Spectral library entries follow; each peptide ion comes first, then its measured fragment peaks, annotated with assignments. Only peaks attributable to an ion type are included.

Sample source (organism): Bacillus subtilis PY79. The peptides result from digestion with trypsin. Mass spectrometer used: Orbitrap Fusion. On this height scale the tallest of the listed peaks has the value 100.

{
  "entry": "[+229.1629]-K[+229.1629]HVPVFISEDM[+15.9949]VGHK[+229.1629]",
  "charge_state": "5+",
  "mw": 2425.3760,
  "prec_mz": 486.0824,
  "peaks": [[110.072, 10, "immonium H"], [120.081, 22, "immonium F"], [169.134, 7, "internal VP-CO"], [189.087, 2, "internal SE-CO"], [197.129, 3, "internal VP"], [217.082, 2, "internal SE"], [230.171, 24, "tag ion"], [235.075, 3, "internal DM[+15.9949]-CO"], [263.070, 3, "internal DM[+15.9949]"], [376.277, 27, "y1"], [513.336, 21, "y2"], [559.434, 3, "a1"], [570.358, 33, "y3"], [587.430, 11, "b1"], [669.427, 17, "y4"], [696.495, 25, "a2"], [724.489, 66, "b2"], [752.467, 9, "y5-CH4SO"], [795.563, 31, "a3"], [816.460, 7, "y5"], [823.557, 100, "b3"], [867.491, 15, "y6-CH4SO"], [920.611, 24, "b4"], [931.492, 10, "y6"], [991.684, 26, "a5"], [996.532, 3, "y7-CH4SO"], [1019.679, 46, "b5"], [1083.565, 13, "y8-CH4SO"], [1147.565, 9, "y8"], [1166.748, 16, "b6"], [1196.650, 3, "y9-CH4SO"]]
}
Est. probability: 99%

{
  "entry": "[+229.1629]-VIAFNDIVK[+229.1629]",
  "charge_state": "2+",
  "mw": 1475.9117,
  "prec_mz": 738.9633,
  "peaks": [[120.081, 17, "immonium F"], [230.171, 100, "tag ion"], [301.245, 11, "a1"], [329.240, 14, "b1"], [376.277, 38, "y1"], [442.324, 11, "b2"], [475.346, 7, "y2"], [513.362, 18, "b3"], [588.432, 7, "y3"], [660.432, 10, "b4"], [817.509, 5, "y5"], [889.499, 20, "b6"], [1002.577, 4, "b7"], [1035.603, 5, "y7"], [1148.693, 6, "y8"]]
}
Est. probability: 99%

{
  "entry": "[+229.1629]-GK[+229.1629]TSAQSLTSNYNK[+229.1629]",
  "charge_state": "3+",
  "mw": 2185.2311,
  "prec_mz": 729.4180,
  "peaks": [[136.076, 5, "immonium Y"], [230.170, 76, "tag ion"], [376.276, 30, "y1"], [490.320, 26, "y2"], [653.385, 25, "y3"], [710.416, 6, "b10++"], [750.401, 4, "y4-NH3"], [767.430, 22, "y4"], [804.537, 14, "a4"], [832.532, 20, "b4"], [854.459, 31, "y5"], [875.574, 20, "a5"], [903.569, 23, "b5"], [955.507, 27, "y6"], [1003.628, 41, "a6"], [1031.628, 90, "b6"], [1068.591, 7, "y7"], [1090.667, 42, "a7"], [1118.661, 100, "b7"], [1155.621, 5, "y8"], [1203.747, 29, "a8"], [1213.733, 9, "b8-H2O"], [1231.751, 31, "b8"], [1314.781, 15, "b9-H2O"], [1332.785, 18, "b9"], [1401.819, 6, "b10-H2O"], [1515.854, 5, "b11-H2O"]]
}
Est. probability: 99%

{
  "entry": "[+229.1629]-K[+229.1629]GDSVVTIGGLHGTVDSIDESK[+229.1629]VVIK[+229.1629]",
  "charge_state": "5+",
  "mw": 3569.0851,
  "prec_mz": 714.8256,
  "peaks": [[110.072, 53, "immonium H"], [195.088, 8, "internal HG"], [230.171, 41, "tag ion"], [376.277, 29, "y1"], [489.362, 14, "y2"], [588.430, 14, "y3"], [687.498, 9, "y4"], [759.476, 34, "b3"], [846.511, 12, "b4"], [917.583, 22, "a5"], [945.580, 30, "b5"], [1016.649, 9, "a6"], [1044.645, 50, "b6"], [1044.759, 4, "y5"], [1117.700, 5, "a7"], [1127.681, 40, "b7-H2O"], [1131.788, 11, "y6"], [1145.695, 74, "b7"], [1230.787, 4, "a8"], [1240.770, 12, "b8-H2O"], [1258.781, 12, "b8"], [1260.838, 22, "y7"], [1315.802, 39, "b9"], [1354.814, 4, "b10-H2O"], [1372.821, 100, "b10"], [1375.855, 17, "y8"], [1457.919, 11, "a11"], [1485.913, 23, "b11"], [1488.946, 6, "y9"], [1532.872, 4, "b24-NH3++"], [1575.976, 23, "y10"], [1594.975, 5, "a12"], [1604.957, 4, "b12-H2O"], [1622.963, 11, "b12"], [1679.988, 9, "b13"], [1691.003, 25, "y11"], [1763.028, 10, "b14-H2O"], [1790.068, 12, "y12"], [1891.118, 11, "y13"], [1930.131, 5, "y14-H2O"], [1948.138, 26, "y14"], [1995.132, 4, "b16"], [2085.198, 9, "y15"]]
}
Est. probability: 99%